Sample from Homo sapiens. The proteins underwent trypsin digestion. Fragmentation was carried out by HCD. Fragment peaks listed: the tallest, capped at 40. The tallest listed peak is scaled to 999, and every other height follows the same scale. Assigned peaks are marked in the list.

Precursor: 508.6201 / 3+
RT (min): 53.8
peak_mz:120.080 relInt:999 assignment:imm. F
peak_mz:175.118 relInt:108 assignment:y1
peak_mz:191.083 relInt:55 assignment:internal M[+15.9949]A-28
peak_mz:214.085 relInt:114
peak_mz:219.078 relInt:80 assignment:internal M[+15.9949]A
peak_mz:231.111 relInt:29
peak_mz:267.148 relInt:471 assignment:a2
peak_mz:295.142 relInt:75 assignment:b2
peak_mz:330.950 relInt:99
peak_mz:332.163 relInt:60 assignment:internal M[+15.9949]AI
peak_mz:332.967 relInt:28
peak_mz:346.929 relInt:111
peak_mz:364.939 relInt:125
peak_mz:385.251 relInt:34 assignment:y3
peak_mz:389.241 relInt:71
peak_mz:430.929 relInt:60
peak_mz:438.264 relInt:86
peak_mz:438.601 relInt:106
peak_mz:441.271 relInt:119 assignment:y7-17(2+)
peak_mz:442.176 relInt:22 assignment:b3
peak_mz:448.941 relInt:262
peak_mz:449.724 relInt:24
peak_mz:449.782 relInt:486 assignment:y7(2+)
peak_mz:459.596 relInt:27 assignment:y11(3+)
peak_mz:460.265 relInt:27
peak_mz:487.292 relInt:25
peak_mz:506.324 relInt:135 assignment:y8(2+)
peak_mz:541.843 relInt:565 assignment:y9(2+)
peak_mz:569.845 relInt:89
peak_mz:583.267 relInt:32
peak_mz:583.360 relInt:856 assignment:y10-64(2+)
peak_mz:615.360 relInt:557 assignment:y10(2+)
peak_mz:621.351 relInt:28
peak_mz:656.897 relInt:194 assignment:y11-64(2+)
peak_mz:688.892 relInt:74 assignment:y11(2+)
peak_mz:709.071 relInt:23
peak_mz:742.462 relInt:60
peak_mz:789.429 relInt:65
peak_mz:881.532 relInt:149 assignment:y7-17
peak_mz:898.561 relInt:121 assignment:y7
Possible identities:
* FFM[+15.9949]AIPFIRPLR (confidence 0.99)
Source protein: m7GpppN-mRNA hydrolase (DCP2, Q8IU60)